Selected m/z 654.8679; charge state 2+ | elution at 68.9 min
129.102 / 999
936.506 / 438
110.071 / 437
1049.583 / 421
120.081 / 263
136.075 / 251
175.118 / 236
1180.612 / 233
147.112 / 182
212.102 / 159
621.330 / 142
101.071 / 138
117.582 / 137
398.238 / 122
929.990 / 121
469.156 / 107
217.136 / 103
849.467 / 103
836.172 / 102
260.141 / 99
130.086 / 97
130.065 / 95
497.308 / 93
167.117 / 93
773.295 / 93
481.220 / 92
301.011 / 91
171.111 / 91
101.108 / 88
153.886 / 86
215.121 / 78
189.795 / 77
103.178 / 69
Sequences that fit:
1) KMISFETLLAR: very likely
Elemental formula: C59H101N15O16S
Calculated mass: 1307.7271 Da
Error: -4.5 ppm
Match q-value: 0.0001
Protein match: DNA gyrase subunit B (gyrB, A0A0K2G792)
Order not fixed by the main ion series: F5-A10
What each peak is: a1 = 101.108, immonium F = 120.081, y1 = 175.118, b2 = 260.141, y7 = 849.467, y8 = 936.506, y9 = 1049.583, y10 = 1180.612

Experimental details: The biological material was derived from Nitrospira moscoviensis. Recorded for this sample: run type: fraction series; strain: M-1; genome: NZ_CP011801.1; material: cells; medium: NOB mineral salts medium with nitrite; setting: membrane bioreactor, steady state; extract: soluble protein fraction, high pH reversed-phase fractionated; fraction: high pH fraction 7. The proteins had been digested by trypsin. Acquisition instrument: Q Exactive.